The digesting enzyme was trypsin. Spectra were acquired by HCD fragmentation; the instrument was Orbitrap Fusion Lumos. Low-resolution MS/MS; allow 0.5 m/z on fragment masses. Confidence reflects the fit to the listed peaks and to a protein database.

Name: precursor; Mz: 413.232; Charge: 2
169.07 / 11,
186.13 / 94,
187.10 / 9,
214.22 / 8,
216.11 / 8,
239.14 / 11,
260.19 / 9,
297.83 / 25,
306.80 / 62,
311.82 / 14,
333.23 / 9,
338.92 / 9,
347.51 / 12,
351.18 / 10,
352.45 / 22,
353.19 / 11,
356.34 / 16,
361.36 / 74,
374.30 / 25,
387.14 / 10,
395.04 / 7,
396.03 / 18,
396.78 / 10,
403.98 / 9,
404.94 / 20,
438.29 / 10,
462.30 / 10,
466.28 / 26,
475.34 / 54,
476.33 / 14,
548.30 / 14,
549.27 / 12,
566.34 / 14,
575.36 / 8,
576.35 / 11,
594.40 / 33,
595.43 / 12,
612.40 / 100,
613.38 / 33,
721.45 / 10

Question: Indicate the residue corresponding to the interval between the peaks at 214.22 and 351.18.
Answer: The observed gap, 136.96, agrees with the residue mass of histidine (H), 137.06.

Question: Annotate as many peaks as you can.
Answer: [(612.40, "y5"), (186.13, "a2"), (306.80, "y5²⁺"), (475.34, "y4"), (613.38, "y5 13C"), (374.30, "y3"), (356.34, "y3-H2O or y6²⁺"), (566.34, "b5"), (476.33, "y4 13C"), (548.30, "b5-H2O"), (351.18, "b3"), (260.19, "y2"), (333.23, "b3-H2O"), (214.22, "b2")]

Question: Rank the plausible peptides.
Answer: NVHTNLK
Reliability: 0.99

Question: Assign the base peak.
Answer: The ion y5 accounts for m/z 612.40: the last 5 residues (HTNLK), charge 1+.

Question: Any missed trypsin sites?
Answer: No site was missed.

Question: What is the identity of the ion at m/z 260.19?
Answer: m/z 260.19 corresponds to y2, i.e. the last 2 residues (LK), charge 1+.

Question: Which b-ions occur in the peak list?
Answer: b2, b3 and b5.